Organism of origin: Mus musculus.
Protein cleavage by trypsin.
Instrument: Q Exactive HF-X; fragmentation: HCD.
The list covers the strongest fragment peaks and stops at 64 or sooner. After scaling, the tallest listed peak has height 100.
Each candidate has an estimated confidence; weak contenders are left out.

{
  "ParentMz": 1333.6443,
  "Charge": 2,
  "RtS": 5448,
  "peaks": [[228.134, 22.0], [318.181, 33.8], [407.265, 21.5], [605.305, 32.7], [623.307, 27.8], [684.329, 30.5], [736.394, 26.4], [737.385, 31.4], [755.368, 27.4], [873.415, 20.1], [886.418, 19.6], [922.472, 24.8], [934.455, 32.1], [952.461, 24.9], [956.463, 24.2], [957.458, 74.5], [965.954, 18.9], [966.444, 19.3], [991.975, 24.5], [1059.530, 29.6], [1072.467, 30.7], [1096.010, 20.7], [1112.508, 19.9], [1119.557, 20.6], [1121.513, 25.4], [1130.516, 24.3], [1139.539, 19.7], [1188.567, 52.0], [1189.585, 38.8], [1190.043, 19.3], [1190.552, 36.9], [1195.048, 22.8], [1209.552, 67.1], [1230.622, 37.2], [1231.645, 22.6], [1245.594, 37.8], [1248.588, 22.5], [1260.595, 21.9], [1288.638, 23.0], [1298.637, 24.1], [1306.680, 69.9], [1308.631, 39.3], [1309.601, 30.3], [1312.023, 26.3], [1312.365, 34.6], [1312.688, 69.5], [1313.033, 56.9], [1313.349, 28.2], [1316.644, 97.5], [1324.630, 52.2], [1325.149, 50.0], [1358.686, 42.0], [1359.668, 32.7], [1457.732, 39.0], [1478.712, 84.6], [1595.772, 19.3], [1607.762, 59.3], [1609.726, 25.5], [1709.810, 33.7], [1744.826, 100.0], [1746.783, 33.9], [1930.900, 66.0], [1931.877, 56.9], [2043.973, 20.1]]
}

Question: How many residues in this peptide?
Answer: Peptide length = 24 residues.

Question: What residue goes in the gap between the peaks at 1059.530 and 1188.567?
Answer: Between the peaks lies a gap of 129.037, matching glutamate (E), for which the residue mass is 129.043.

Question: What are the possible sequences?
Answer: AVFASFLWHEGIVHDAMACSSFLK 99%

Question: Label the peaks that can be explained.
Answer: 318.181 is b3, 407.265 is y3, 605.305 is b6-H2O, 623.307 is b6, 684.329 is y6, 736.394 is b7, 755.368 is y7, 886.418 is y8, 922.472 is b8, 956.463 is b17^2, 957.458 is y9, 965.954 is y17^2, 991.975 is b18^2, 1059.530 is b9, 1072.467 is y10, 1096.010 is y19^2, 1121.513 is b21-H2O^2, 1130.516 is b21^2, 1139.539 is y20^2, 1188.567 is b10, 1195.048 is b22-H2O^2, 1209.552 is y11, 1245.594 is b11, 1248.588 is y22^2, 1260.595 is b23^2, 1308.631 is y12, 1324.630 is parent-H2O^2, 1325.149 is parent-NH3^2, 1358.686 is b12, 1457.732 is b13, 1478.712 is y14, 1607.762 is y15, 1709.810 is b15, 1744.826 is y16, 1930.900 is y17, 2043.973 is y18

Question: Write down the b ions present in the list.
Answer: b3, b6, b7, b8, b9, b10, b11, b12, b13, b15, b17, b18, b21 and b23.

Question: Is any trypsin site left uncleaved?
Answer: None were missed.

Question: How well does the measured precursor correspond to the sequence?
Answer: Theoretical m/z = 1333.6483, thus error = -3.0 ppm.

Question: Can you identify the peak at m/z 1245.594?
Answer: m/z: 1245.594 | Ion: b11 | Description: the first 11 residues (AVFASFLWHEG), charge 1+